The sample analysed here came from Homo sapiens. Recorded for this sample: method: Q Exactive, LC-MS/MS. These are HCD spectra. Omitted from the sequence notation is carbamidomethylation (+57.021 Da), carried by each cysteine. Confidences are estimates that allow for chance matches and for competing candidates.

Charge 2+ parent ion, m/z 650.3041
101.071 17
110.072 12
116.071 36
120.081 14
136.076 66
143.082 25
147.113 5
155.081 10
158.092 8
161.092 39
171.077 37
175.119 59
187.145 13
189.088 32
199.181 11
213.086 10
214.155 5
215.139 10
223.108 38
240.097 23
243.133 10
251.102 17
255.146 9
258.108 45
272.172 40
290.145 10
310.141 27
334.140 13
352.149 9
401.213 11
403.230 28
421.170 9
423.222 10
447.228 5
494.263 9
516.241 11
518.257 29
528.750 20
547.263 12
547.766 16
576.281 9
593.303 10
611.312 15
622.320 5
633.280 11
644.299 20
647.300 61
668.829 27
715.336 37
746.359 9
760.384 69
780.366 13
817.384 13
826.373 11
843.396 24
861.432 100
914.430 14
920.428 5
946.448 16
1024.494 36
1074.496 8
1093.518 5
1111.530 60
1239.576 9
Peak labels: y7 (861.432), y6 (760.384), imm(Y) (136.076), y5 (647.300), y9 (1111.530), y1 (175.119), b3-H2O (258.108), a2 (161.092), int SY-CO (223.108), b2-H2O (171.077), y8 (1024.494), b2 (189.088), y4 (518.257), y3 (403.230), int SY (251.102), y9-H2O^2 isotope (547.766), int TSY-H2O (334.140), int TL-CO (187.145), y9-H2O^2 (547.263), int TL (215.139), y2 (290.145), int LE (243.133), b4-H2O (421.170), int TSY (352.149), y1-NH3 (158.092), y9-H2O (1093.518)
Rank 1: STSYTLEDLDR (90%)
Modifications: none
Formula: C54H86N14O23
Theoretical neutral mass: 1298.5990 Da
Precursor neutral mass: 1298.594 Da